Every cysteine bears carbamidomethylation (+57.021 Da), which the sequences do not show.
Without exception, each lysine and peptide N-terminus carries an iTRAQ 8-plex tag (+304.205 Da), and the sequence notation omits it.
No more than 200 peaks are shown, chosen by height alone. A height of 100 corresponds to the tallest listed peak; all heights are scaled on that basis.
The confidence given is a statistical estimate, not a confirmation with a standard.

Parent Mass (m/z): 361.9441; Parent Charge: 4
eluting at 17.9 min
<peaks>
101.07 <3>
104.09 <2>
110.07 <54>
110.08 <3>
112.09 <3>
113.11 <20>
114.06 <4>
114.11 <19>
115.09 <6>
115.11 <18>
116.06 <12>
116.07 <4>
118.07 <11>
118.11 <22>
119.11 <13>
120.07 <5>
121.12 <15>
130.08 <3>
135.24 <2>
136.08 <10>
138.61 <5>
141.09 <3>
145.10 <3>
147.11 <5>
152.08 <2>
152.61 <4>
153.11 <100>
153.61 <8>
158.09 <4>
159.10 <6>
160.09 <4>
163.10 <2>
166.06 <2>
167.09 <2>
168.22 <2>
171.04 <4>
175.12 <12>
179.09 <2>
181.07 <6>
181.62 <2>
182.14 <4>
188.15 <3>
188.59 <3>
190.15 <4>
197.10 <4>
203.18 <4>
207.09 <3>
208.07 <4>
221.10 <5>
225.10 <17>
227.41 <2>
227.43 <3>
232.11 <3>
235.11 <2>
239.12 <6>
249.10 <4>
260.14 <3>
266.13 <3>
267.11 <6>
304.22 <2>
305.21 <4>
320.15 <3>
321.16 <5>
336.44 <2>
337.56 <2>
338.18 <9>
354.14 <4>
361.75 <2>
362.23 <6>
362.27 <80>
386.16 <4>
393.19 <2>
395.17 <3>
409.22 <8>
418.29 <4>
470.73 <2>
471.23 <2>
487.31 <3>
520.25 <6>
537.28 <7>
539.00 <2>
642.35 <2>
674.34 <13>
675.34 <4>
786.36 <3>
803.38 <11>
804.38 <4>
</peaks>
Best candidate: LSHEHQAYR (99%)
Modified residues: only the fixed ones | Monoisotopic mass: 1443.7526 Da | Precursor mass error: -3.6 ppm | Bond coverage: 8 of 8 | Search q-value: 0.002 | Measured neutral mass: 1443.747 Da | Order taken from the database: none
Annotated peaks: 101.07 [imm Q], 110.07 [imm H], 112.09 [imm R-NH3], 113.11 [tag reporter], 114.11 [tag reporter], 115.11 [tag reporter], 118.11 [tag reporter], 119.11 [tag reporter], 121.12 [tag reporter], 136.08 [imm Y], 158.09 [y1-NH3], 175.12 [y1], 321.16 [y2-NH3], 338.18 [y2], 354.14 [internal-SHE], 393.19 [y6-H2O 2+], 395.17 [internal-EHQ], 409.22 [y3], 418.29 [b1], 470.73 [y7 2+], 471.23 [y7 2+ 13C], 487.31 [b2-H2O], 520.25 [y4-NH3], 537.28 [y4], 674.34 [y5], 675.34 [y5 13C], 786.36 [y6-NH3], 803.38 [y6], 804.38 [y6 13C]

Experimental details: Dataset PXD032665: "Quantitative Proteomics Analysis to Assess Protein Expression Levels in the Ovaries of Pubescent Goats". The analysed material came from Capra hircus. Recorded for this sample: strain: Anhui white goat; material: ovary; itraq mix: prepubertal and pubertal ovaries. Peptides were generated by digestion with trypsin. These spectra were measured on Q Exactive HF.